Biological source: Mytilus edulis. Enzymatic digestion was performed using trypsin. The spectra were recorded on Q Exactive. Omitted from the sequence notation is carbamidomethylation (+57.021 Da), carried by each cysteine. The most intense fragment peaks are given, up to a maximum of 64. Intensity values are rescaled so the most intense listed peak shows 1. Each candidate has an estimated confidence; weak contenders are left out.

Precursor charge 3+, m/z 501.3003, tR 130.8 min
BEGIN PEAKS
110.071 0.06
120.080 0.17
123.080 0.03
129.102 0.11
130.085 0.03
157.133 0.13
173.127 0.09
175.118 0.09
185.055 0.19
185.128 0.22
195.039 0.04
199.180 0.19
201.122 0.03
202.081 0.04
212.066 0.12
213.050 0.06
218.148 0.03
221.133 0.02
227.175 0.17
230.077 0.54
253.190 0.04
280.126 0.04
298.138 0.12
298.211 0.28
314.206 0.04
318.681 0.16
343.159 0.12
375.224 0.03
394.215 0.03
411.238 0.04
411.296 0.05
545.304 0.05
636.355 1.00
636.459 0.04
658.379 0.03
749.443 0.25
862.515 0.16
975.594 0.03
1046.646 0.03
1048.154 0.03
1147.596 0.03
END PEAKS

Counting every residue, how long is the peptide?
Its length is 13 residues.

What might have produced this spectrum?
DNLLALLLPQHVR
Confidence in the match: 99%

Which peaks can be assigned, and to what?
110.071: Imm-H; 157.133: internal-LA-CO; 175.118: y1; 185.128: internal-LA; 199.180: internal-LL-CO; 202.081: a2; 212.066: b2-H2O; 213.050: b2-NH3; 227.175: internal-LL; 230.077: b2; 298.211: internal-LLA; 318.681: y5^2; 343.159: b3; 375.224: y6^2; 394.215: y3-NH3; 411.238: y3; 411.296: internal-LLAL; 636.355: y5; 749.443: y6; 862.515: y7; 975.594: y8; 1046.646: y9

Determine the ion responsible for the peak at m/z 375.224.
Peak m/z 375.224 -> y6^2: the last 6 residues (LPQHVR), charge 2+.

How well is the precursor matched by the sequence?
Since the calculated m/z is 501.2998, the error works out to +0.9 ppm.

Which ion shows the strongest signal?
For m/z 636.355, the assignment is y5: the last 5 residues (PQHVR), charge 1+.

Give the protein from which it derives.
T-complex protein 11 X-linked protein 1 (MEDL_66612, A0A8S3VCE6), residues 144 to 156.